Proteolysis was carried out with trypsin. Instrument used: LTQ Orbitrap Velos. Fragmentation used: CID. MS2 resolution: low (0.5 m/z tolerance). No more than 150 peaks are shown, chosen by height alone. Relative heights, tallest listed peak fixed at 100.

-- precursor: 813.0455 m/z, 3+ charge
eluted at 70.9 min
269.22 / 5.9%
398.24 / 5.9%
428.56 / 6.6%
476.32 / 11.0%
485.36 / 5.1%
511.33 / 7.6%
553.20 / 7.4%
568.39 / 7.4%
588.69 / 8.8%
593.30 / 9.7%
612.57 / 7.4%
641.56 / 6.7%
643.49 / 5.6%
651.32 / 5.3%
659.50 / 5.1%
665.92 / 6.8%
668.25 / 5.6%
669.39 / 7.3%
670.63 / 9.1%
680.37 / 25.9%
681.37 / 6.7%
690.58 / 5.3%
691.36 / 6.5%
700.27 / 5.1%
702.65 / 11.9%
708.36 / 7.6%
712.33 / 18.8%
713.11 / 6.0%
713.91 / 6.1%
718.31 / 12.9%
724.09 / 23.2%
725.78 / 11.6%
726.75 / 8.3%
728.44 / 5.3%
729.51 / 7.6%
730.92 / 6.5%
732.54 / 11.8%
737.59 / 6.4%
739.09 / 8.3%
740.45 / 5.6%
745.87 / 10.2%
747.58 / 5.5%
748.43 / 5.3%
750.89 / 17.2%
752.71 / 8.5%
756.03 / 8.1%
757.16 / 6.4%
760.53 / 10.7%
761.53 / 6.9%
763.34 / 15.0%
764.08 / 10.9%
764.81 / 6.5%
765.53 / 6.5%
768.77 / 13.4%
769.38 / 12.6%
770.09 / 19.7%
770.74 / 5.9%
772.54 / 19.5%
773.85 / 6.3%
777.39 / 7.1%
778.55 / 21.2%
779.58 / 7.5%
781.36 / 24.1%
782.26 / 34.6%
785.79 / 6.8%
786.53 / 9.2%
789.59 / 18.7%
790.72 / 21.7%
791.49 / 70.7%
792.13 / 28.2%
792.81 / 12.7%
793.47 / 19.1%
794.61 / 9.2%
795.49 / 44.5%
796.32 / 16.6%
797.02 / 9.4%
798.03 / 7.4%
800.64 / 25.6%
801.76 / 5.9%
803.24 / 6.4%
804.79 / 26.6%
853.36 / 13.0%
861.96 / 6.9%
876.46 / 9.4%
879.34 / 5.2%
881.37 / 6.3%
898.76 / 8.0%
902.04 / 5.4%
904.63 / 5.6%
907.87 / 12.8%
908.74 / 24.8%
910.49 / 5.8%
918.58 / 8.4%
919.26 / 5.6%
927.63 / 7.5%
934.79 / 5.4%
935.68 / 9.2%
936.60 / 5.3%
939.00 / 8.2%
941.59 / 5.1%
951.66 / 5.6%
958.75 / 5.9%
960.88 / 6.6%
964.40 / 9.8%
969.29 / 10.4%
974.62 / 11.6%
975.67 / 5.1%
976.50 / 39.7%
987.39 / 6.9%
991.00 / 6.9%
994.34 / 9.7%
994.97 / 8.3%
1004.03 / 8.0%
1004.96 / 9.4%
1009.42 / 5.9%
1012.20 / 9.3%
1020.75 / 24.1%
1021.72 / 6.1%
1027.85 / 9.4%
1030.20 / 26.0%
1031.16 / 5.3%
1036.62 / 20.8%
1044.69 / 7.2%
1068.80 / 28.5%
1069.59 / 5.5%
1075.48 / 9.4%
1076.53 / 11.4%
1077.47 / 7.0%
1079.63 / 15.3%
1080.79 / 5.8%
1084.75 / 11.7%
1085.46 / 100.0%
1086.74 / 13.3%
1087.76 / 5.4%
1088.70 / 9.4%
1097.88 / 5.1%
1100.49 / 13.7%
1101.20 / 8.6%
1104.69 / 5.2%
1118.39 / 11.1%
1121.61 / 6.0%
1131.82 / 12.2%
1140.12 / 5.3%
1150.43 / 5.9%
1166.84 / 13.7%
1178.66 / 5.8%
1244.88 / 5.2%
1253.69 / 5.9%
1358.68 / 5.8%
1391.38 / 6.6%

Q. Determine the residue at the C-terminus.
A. Serine, symbol S.

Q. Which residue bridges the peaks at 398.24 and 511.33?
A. The match is leucine or isoleucine (L/I): gap 113.09, residue mass 113.08.

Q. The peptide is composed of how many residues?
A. The peptide has 23 residues.

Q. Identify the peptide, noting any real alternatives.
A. MIGQATAADQEKNPEGDGLLEYS, almost certain

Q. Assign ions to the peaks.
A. 1085.46 -> b(21)^2; 1068.80 -> y(20)^2; 1020.75 -> b(20)^2; 1079.63 -> y(10); 1166.84 -> b(22)^2; 853.36 -> y(8); 792.81 -> b(15)^2; 725.78 -> y(13)^2; 964.40 -> y(9)-18 or b(19)^2; 1004.96 -> y(19)^2; 918.58 -> y(17)^2; 511.33 -> y(4); 987.39 -> b(10); 398.24 -> y(3); 269.22 -> y(2); 1080.79 -> y(10) iso1; 1358.68 -> b(13)

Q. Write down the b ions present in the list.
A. b10, b13, b15, b20, b21 and b22.

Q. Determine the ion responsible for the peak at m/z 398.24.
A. That peak, m/z 398.24, is y(3): the last 3 residues (EYS), charge 1+.